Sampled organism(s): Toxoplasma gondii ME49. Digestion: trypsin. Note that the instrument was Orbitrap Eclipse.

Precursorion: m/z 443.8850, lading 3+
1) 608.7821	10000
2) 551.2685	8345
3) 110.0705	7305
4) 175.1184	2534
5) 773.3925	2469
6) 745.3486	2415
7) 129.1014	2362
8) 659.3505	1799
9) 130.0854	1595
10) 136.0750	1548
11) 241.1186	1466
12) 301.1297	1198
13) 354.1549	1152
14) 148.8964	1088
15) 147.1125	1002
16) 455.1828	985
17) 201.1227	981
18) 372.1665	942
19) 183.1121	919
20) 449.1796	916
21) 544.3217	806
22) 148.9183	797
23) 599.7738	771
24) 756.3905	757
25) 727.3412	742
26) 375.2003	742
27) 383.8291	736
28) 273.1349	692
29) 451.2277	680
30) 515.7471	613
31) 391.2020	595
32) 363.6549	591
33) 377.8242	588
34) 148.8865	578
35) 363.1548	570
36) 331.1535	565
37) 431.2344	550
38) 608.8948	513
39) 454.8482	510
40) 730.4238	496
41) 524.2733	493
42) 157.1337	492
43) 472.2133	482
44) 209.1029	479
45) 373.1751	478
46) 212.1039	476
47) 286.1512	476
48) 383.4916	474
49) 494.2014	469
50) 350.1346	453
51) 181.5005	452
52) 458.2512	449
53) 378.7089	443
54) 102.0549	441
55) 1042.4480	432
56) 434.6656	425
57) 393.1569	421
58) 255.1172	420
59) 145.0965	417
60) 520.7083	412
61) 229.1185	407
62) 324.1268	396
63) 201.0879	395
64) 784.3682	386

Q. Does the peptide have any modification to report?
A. Negative.

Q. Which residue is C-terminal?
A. R, arginine.

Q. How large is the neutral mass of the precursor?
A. 1328.633 Da, calculated as (m/z − 1.00728) × 3.

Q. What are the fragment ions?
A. y1 +R = 175.1184; y3 +AE = 375.2003; y7 = 745.3486; y7^2 = 373.1751; y8^2 +R = 451.2277; y9^2 +E = 515.7471; y10^2 +A = 551.2685; y11^2 +D = 608.7821; b2 +LD = 229.1185; y2-H2O = 286.1512; y7-H2O = 727.3412; y11-H2O^2 = 599.7738; a2 = 201.1227; int DAER = 472.2133; immonium E = 102.0549

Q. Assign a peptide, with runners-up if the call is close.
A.
1. LDAERPSGEAER [99%]
Further peaks fit a co-eluting peptide: INDLQQR/2 at m/z 443.74, with y3 = 431.2344; y4 = 544.3217; y5 = 659.3505; y6 = 773.3925